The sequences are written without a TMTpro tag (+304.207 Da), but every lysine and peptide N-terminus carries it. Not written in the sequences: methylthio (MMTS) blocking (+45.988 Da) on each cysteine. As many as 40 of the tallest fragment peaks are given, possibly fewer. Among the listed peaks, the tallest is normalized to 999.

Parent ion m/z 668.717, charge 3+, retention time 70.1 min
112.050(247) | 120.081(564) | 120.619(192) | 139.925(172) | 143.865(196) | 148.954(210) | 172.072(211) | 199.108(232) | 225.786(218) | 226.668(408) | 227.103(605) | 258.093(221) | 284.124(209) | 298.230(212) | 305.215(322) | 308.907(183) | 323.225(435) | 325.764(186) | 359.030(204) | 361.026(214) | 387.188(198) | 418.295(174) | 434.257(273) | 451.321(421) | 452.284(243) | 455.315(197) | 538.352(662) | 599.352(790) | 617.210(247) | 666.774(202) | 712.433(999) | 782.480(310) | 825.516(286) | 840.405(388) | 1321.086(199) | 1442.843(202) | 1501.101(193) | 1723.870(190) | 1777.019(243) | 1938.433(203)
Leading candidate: FFLINGPEIMSK (confidence 0.99)
PTMs: only the fixed ones
Molecular formula: C82[13C]14H152N16[15N]4O23S
Monoisotopic mass: 2003.1411 Da
Intensity explained: 40%
Cleavages seen: 7 of 11
Source protein: Transitional endoplasmic reticulum ATPase (VCP, P55072)
Taxon: Homo sapiens
Specificity: one end was not made by the enzyme
Residues whose order the peaks leave open: N5-E8, I9-M10
Assignments: immonium F 120.081, int(GPE) 284.124, intact tag 305.215, y1+ 451.321, b1+ 452.284, y2+ 538.352, b2+ 599.352, b3+ 712.433, y4+ 782.480, b4+ 825.516

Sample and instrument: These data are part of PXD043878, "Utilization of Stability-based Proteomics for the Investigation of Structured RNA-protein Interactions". Species of origin: Homo sapiens. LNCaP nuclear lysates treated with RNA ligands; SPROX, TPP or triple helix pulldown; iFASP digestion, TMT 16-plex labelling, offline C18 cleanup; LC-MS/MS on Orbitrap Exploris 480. Sample details: strain: LNCaP; material: nuclear lysate. The digesting enzyme was trypsin. Fragmentation was carried out by HCD, with Orbitrap Exploris 480 as the instrument.